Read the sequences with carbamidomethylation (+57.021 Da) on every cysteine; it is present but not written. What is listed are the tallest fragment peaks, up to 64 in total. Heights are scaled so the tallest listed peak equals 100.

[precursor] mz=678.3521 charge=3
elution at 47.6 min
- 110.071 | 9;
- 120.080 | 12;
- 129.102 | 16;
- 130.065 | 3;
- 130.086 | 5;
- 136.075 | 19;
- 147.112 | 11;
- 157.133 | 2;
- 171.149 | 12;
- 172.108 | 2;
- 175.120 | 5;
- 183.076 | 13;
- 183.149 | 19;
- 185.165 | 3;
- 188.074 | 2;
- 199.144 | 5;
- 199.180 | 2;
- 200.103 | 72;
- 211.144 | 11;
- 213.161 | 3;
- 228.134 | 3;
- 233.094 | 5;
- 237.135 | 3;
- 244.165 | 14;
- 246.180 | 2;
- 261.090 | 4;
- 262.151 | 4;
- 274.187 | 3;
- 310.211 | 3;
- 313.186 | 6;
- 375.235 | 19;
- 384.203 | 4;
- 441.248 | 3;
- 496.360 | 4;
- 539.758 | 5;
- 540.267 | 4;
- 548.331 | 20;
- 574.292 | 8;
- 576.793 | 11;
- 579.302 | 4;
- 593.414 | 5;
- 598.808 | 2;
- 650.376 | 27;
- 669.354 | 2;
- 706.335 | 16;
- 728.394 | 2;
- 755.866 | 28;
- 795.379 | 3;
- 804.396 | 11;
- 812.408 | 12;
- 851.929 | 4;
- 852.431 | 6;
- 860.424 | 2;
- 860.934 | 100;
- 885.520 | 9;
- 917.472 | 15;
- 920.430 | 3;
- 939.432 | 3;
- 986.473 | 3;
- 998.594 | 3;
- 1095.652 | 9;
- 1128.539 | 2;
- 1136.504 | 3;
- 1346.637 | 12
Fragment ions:
y3: 375.24
y10²⁺: 576.79
y13²⁺: 706.34
y14²⁺: 755.87
y15²⁺: 812.41
y16²⁺: 860.93
y16³⁺: 574.29
y17²⁺: 917.47
b2: 200.10
b3: 313.19
y16-H2O²⁺: 851.93
b2-NH3: 183.08
a2: 172.11
internal IP-CO: 183.15
internal IV-CO: 185.17
internal IP: 211.14
internal IV: 213.16
internal PIV: 310.21
immonium F: 120.08
y16-H2O²⁺ iso1: 852.43
First choice: AQIPIVGSN[+0.9840]GSSRFQDSRI
Probability correct: 85%
Mass error: +0.3 ppm
Explained intensity: 57%
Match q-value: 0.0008
From protein: Sodium- and chloride-dependent glycine transporter 1 (Slc6a9, P28571)
Location: 674-692
Residues whose order the peaks leave open: A1-Q2, G7-N9, G10-D16, S17-I19

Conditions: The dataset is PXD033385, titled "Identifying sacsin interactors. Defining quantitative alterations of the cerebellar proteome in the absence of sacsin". The study's record names Homo sapiens and Mus musculus. Experimental condition: strain: C57BL/6; material: cerebellum; genotype: Sacs knockout; extract: whole tissue lysate (8 M urea); method: Orbitrap Exploris 480. Peptides were produced with trypsin as the protease. Fragmentation | HCD.